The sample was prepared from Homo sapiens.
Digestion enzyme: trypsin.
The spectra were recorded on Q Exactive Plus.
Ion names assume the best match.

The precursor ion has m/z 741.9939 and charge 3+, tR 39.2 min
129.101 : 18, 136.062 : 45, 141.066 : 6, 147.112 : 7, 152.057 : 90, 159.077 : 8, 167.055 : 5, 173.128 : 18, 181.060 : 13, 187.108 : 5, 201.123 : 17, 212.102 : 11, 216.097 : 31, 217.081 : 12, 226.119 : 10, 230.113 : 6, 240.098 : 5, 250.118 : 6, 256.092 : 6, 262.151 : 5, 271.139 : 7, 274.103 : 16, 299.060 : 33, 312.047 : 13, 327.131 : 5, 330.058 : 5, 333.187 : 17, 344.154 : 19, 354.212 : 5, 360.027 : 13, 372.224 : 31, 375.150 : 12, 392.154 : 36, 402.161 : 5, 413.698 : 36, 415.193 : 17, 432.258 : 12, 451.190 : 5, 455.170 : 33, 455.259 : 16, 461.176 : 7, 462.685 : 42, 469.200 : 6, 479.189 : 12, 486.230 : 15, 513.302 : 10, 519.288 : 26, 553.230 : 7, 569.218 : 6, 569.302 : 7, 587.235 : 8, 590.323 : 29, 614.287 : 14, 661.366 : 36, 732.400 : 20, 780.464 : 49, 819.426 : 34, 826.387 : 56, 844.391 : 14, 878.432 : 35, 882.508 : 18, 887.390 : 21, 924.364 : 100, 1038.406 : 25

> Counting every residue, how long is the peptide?
A total of 20 residues.

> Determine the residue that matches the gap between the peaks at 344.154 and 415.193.
The interval measures 71.039 and matches alanine (A), residue mass 71.037.

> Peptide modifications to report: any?
Yes, specifically carbamidomethylation on C15 and phosphorylation on T17.

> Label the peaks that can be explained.
129.10 y(1)-H2O
147.11 y(1)
216.10 b(2)
256.09 int(SAD-H2O)
271.14 int(QAA)
274.10 int(SAD)
327.13 b(3)-NH3
344.15 b(3)
354.21 y(3)-H2O
372.22 y(3)
402.16 int(QSAD)
413.70 y(7)-H3PO4²⁺
415.19 b(4)
455.26 y(4)-H3PO4
462.69 y(7)²⁺
469.20 b(5)-NH3
486.23 b(5)
569.30 y(5)-H3PO4
614.29 b(6)
826.39 y(7)-H3PO4
887.39 b(9)
924.36 y(7)
1038.41 y(8)

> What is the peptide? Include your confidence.
SQQAAQSADVSLNPC(cam)NT(ph)PQK
Estimated probability: 0.99